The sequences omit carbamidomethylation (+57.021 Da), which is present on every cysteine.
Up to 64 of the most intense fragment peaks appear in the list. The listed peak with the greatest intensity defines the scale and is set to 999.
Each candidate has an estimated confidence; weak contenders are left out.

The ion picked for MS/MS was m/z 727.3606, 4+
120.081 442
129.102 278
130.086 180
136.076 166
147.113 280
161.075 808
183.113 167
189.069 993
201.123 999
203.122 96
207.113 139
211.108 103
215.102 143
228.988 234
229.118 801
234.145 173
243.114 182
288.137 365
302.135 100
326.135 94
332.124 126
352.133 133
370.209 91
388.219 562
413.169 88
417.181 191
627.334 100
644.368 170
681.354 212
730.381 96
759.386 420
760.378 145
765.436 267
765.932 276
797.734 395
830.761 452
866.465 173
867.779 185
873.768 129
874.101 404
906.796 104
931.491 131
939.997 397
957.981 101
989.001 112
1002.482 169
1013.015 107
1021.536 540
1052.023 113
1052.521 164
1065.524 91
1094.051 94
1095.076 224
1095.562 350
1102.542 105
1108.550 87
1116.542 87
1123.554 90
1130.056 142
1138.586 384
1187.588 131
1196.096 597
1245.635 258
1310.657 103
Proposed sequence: GMVEVDSFYFSDLERPK(fo)PFFVPGSK 65%
Neutral mass: 2905.413 Da
Ions assigned: 120.081 imm(F) | 129.102 y1-H2O | 130.086 y1-NH3 | 136.076 imm(Y) | 147.113 y1 | 161.075 a2 | 189.069 b2 | 201.123 int VE-CO | 211.108 int VE-H2O | 215.102 int VD | 229.118 int VE | 234.145 y2 | 288.137 b3 | 302.135 int VDS | 370.209 y4-H2O | 388.219 y4 | 417.181 b4 | 644.368 y11++ | 681.354 y17+++ | 730.381 y18+++ | 759.386 y19+++ | 765.436 y13++ | 765.932 y13++ isotope | 797.734 y20+++ | 830.761 y21+++ | 866.465 y15++ | 873.768 y22+++ | 906.796 y23+++ | 931.491 y16-NH3++ | 939.997 y16++ | 1013.015 y17-NH3++ | 1021.536 y17++ | 1095.076 y18++ | 1130.056 y19-NH3++ | 1138.586 y19++ | 1187.588 y20-NH3++ | 1196.096 y20++ | 1245.635 y21++

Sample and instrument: The sample: organism: Metallosphaera javensis; material: whole cells; treatment: none (host monoculture). Proteins were subjected to digestion with trypsin. Mass spectrometer Orbitrap Exploris 480, fragmentation HCD.